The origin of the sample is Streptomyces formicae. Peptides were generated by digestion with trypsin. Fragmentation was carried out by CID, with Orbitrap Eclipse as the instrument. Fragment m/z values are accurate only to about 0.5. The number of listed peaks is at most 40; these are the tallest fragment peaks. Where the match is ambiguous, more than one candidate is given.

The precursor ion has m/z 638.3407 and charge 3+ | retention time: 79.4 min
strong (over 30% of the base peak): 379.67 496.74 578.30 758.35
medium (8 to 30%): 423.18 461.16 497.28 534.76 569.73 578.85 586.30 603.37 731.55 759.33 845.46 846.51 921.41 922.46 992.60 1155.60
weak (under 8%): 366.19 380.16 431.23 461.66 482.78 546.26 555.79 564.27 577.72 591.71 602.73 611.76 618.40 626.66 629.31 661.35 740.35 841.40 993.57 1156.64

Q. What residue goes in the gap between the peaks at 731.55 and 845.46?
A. The separation is 113.91, consistent with asparagine (N) at residue mass 114.04.

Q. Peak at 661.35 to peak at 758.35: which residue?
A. It works out to 97.00, which fits proline (P) (residue mass 97.05).

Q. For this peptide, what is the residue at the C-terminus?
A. Arginine, symbol R.

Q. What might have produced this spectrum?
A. [TMTpro]-VVDINFYPTEQAGR
Confidence: 0.99

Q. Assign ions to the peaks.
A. 431.23 is y4 | 661.35 is y6 | 758.35 is y7 | 379.67 is y7++ | 921.41 is y8 | 461.16 is y8++ | 534.76 is y9++ | 591.71 is y10++ | 618.40 is b3 | 731.55 is b4 | 845.46 is b5 | 423.18 is b5++ | 992.60 is b6 | 496.74 is b6++ | 1155.60 is b7 | 578.30 is b7++ | 841.40 is b12++ | 740.35 is y7-H2O | 759.33 is y7 isotope | 846.51 is b5 isotope | 922.46 is y8 isotope | 993.57 is b6 isotope | 1156.64 is b7 isotope

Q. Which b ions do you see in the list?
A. b3, b4, b5, b6, b7 and b12.

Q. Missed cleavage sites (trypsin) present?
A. No missed sites.

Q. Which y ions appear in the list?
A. y4, y6, y7, y8, y9 and y10.

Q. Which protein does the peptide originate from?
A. Ribonucleoside-diphosphate reductase (J4032_06545, A0ABY3WL57), residues 492 to 505; it is shared, with other genes numbering 1.